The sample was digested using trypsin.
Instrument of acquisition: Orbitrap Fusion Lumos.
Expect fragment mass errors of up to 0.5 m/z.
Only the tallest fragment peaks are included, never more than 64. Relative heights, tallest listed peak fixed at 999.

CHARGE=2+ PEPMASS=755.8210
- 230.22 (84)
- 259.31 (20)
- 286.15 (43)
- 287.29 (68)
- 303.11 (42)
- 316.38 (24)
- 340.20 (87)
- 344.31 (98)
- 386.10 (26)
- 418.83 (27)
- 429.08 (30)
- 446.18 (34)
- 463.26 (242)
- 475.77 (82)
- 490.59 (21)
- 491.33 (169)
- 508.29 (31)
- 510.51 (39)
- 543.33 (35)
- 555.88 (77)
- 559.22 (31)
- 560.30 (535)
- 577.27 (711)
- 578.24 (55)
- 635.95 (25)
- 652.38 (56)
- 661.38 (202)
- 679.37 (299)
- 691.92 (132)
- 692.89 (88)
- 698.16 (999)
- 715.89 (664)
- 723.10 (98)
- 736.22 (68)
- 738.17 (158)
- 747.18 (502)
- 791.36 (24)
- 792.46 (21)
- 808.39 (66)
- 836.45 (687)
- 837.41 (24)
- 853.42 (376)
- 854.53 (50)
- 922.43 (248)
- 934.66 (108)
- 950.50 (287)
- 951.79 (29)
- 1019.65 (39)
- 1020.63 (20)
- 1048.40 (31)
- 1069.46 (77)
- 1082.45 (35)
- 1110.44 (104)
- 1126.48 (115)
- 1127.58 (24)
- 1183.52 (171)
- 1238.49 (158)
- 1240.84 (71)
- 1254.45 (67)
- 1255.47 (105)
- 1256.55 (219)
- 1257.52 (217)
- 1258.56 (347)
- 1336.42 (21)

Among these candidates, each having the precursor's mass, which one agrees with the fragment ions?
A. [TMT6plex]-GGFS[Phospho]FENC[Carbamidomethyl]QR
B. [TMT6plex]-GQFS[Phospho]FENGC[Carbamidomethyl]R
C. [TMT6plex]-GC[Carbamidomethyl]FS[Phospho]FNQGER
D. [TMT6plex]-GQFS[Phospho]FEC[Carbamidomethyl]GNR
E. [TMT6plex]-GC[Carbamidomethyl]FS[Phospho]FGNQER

Option A. Matches (b and y ions) = 12 for A, 2 for B, 2 for C, 2 for D and 2 for E.

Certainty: confident
Marked peaks: y_2 +QR = 303.11, y_3 +C[Carbamidomethyl] = 463.26, y_4 +N = 577.27, y_6 +FE = 853.42, b_1 +[TMT6plex]-G = 287.29, b_2 +G = 344.31, b_3 +F = 491.33, b_7 = 1048.40, b_9 +C[Carbamidomethyl]Q = 1336.42, y_2-NH3 = 286.15, y_3-NH3 = 446.18, y_4-H2O = 559.22, y_7-H3PO4 = 922.43, y_8-H3PO4 = 1069.46, y_9-H3PO4 = 1126.48, b_4-H3PO4 = 560.30, b_6-H3PO4 = 836.45, b_7-H3PO4 = 950.50, b_8-H3PO4 = 1110.44, b_9-H3PO4 = 1238.49, a_1 = 259.31, a_2 = 316.38, prec-H2O++ = 747.18, y_4 isotope = 578.24, b_6-H3PO4 isotope = 837.41, y_6 isotope = 854.53, y_9-H3PO4 isotope = 1127.58